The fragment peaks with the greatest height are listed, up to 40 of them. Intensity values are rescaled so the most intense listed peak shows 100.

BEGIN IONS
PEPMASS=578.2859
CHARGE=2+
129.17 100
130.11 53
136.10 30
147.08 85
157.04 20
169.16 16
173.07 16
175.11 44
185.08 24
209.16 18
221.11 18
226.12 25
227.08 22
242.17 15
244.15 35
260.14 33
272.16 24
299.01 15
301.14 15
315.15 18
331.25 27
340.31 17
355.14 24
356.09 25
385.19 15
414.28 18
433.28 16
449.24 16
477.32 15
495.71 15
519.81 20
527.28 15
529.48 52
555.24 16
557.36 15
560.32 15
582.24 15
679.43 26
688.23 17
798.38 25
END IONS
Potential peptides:
1) KDS[Phospho]VDTVAIK (very likely)
2) KDSVDT[Phospho]VAIK (long shot)
The peaks do not settle the modification site.
Modifications: phosphorylation on S3
Theoretical neutral mass: 1154.5584 Da
Share of listed intensity explained: 40%
Taxon: Mus musculus
Neutral mass: 1154.557 Da
Ions assigned (best match):
147.08: y1
260.14: y2
331.25: y3
244.15: b2
129.17: y1-H2O
242.17: y2-H2O
226.12: b2-H2O
527.28: b5-H3PO4
798.38: b8-H3PO4
529.48: precursor-H3PO4++

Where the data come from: organism=Mus musculus. MS instrument: Orbitrap Fusion Lumos. Fragment m/z values are accurate only to about 0.5.